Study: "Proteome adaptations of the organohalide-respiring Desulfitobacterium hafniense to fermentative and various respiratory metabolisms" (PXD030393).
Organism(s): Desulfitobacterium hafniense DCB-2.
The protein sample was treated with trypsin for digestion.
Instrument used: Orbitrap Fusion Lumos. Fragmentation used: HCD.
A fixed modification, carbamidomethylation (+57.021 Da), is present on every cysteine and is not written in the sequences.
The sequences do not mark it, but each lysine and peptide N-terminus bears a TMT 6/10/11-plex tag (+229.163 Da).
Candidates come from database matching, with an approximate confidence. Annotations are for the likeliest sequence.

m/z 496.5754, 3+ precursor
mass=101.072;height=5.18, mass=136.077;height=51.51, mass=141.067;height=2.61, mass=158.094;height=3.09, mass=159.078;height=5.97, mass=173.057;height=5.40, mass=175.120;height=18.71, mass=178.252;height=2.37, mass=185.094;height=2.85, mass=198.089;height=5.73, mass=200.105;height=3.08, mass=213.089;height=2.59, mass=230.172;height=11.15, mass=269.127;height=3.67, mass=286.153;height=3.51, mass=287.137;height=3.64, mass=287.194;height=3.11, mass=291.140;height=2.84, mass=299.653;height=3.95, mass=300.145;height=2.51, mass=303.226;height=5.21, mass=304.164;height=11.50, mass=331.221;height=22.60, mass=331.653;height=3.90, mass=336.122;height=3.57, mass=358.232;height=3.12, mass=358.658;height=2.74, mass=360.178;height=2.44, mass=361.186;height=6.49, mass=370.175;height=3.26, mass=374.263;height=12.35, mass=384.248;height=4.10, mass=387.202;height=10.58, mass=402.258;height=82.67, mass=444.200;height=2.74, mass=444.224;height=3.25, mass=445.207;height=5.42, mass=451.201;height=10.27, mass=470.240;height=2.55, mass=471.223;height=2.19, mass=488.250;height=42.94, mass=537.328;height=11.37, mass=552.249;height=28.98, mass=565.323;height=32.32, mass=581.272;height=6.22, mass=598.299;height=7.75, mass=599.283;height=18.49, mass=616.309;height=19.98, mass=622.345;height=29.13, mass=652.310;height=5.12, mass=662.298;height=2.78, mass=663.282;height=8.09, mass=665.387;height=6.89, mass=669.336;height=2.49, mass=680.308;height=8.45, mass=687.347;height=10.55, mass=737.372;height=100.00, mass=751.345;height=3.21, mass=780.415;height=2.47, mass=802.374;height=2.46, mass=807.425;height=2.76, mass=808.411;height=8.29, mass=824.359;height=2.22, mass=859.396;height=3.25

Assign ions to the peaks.
175.120 y1 | 304.164 y2 | 451.201 y3 | 552.249 y4 | 680.308 y5 | 751.345 y6 | 331.221 b1 | 402.258 b2 | 565.323 b3 | 622.345 b4 | 737.372 b5 | 808.411 b6 | 158.094 y1-NH3 | 286.153 y2-H2O | 287.137 y2-NH3 | 387.202 y3-CH4SO | 488.250 y4-CH4SO | 616.309 y5-CH4SO | 662.298 y5-H2O | 663.282 y5-NH3 | 331.653 y5-H2O 2+ | 687.347 y6-CH4SO | 802.374 y7-CH4SO | 859.396 y8-CH4SO | 384.248 b2-H2O | 303.226 a1 | 374.263 a2 | 537.328 a3 | 780.415 a6 | 173.057 internal-GD | 200.105 internal-AQ | 336.122 internal-YGD | 101.072 Q immonium | 136.077 Y immonium | 230.172 intact tag

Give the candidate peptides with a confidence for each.
TAYGDAQTM(+15.99)ER (confidence 99%)